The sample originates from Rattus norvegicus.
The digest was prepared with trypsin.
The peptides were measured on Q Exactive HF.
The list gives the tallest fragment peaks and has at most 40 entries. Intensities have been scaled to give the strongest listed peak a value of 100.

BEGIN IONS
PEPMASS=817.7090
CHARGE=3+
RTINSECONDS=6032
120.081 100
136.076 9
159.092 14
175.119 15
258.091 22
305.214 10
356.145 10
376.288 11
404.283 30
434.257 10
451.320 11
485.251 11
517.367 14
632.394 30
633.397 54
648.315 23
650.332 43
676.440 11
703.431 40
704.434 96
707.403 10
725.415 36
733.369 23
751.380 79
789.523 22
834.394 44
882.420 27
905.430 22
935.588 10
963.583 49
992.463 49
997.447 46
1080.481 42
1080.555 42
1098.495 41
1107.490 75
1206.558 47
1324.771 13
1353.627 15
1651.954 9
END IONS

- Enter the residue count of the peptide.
  Number of residues: 17.

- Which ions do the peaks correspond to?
  F immonium: 120.081
Y immonium: 136.076
W immonium: 159.092
y1: 175.119
cleaved tag: 305.214
b1: 434.257
y3: 485.251
y4: 648.315
b3: 650.332
b4-H2O: 733.369
b4: 751.380
y5: 834.394
b5: 882.420
y6: 905.430
y7: 992.463
b6: 997.447
b7-H2O: 1080.481
b7: 1098.495
y8: 1107.490
y9: 1206.558
y10: 1353.627

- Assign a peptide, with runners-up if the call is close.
  [TMTpro]-ETDTMDTFVDSAWYYFR
Confidence in the match: high, 99%

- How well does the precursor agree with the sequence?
  Calculated m/z: 817.7093; error: -0.4 ppm.